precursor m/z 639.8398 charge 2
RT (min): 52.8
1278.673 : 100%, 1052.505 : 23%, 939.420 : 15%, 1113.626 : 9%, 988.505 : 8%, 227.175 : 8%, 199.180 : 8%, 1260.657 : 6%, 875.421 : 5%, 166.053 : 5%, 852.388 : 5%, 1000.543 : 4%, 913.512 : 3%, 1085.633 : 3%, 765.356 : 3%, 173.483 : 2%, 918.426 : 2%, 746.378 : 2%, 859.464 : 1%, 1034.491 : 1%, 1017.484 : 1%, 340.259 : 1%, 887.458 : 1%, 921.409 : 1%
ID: ILLSSGRDASLM(+15.99)
Posterior probability: 0.99
Molecular formula: C53H95N15O19S
Intensity explained: 93%
Cleavages seen: 7 of 11
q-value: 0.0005
Source protein: T-complex protein 1 subunit beta (CCT2, P78371)
Residues: 51-62
Taxon: Homo sapiens
Fragment ions:
y1	166.053
a2	199.180
b2	227.175
b3	340.259
y7	765.356
y8	852.388
y9-CH4SO	875.421
b9	913.512
y9-H2O	921.409
y9	939.420
y10-CH4SO	988.505
b10	1000.543
y10-H2O	1034.491
y10	1052.505
a11	1085.633
b11	1113.626
precursor	1278.673

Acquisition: The sample is from Homo sapiens. Recorded for this sample: run type: fraction series; strain: SK-N-MC expressing HLA-A*02:01; material: cells; health: Ewing sarcoma; treatment: untreated; extract: HLA class I peptides (bb7.2 immunoprecipitation); fraction: 2. The experiment did not involve protease digestion of the sample. Instrument for these spectra: Orbitrap Fusion.